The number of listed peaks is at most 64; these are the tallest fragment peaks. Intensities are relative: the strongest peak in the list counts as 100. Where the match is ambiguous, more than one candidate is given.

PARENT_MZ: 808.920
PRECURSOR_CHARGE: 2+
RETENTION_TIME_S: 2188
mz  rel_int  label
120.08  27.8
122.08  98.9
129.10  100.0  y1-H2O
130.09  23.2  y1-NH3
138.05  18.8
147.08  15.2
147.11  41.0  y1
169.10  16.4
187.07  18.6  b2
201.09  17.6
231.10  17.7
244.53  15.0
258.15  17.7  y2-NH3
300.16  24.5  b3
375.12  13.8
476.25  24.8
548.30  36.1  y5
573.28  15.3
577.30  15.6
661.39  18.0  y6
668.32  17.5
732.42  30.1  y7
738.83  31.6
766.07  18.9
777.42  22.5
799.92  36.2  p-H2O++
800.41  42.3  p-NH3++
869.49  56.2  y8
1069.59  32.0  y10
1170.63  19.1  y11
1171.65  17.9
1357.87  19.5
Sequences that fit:
  EGLM(ox)TTVHAITATQK | 99%
Mods: oxidation on M4
Chemical formula: C68H117N19O24S
Calculated mass: 1615.8240 Da
Share of listed intensity explained: 54%
Taxon: Homo sapiens
Observed mass: 1615.825 Da

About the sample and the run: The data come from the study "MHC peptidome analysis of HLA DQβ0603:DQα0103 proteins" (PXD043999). The sample is from Homo sapiens. HLA class II DQB1*06:03:DQA1*01:03 proteins were purified from two EBV-transformed B cell lines and their bound peptides were identified by LC-MS/MS. The question is which HLA class I derived peptides are presented, in a line strongly reactive to a patient serum versus a weakly reactive one. HLA-DQ peptides eluted from purified protein, C18 cartridge cleanup (0.1% TFA wash, 50% acetonitrile elution), nanoLC C18 60 min gradient, Q Exactive data-dependent CID MS/MS, label free. Sample conditions: material: EBV-transformed B cell line, HLA-DQ peptidome. The peptides were not produced by a protease digestion step. Recorded with HCD fragmentation (instrument: Q Exactive).